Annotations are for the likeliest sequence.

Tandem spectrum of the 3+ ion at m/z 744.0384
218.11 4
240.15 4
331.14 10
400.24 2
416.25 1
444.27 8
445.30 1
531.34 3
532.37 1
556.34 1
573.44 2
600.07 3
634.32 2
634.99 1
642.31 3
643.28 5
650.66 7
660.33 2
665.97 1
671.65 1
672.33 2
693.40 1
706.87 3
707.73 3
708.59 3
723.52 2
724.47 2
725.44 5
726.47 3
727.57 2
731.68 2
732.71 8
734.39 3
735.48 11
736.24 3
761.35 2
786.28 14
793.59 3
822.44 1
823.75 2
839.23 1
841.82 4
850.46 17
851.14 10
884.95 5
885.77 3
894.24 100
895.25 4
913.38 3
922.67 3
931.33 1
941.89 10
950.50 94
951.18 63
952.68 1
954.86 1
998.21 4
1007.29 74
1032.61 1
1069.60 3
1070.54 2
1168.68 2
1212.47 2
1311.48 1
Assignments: 600.07: y11^2; 650.66: y12^2; 706.87: y13^2; 735.48: y14^2; 786.28: y15^2; 850.46: y16^2; 894.24: y17^2; 950.50: y18^2; 331.14: b3; 444.27: b4; 531.34: b5; 660.33: b6; 723.52: y7-18; 884.95: y17-18^2; 642.31: b6-18; 913.38: b9-18; 941.89: y18-18^2 or y18-17^2; 1007.29: y19^2 or b19^2; 445.30: b4 iso1; 532.37: b5 iso1
First choice: GC[Carbamidomethyl]IISETGITSEQIHDIASAK (very strong, 99%)
Modifications: carbamidomethylation on C2
Theoretical neutral mass: 2229.0947 Da
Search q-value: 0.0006
Protein's organism: Saccharomyces cerevisiae
Neutral mass: 2229.093 Da
Order not fixed by the main ion series: G1-I3, S11-K21

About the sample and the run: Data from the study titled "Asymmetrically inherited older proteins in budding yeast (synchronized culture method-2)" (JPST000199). Species sampled: Saccharomyces cerevisiae. Experimental condition: run type: fraction series; material: mother cells; time: one synchronized cell cycle from virgin G1 cells; fraction: 5. The digestion used trypsin. Data were collected on LTQ Orbitrap. Low-resolution MS/MS; allow 0.5 m/z on fragment masses.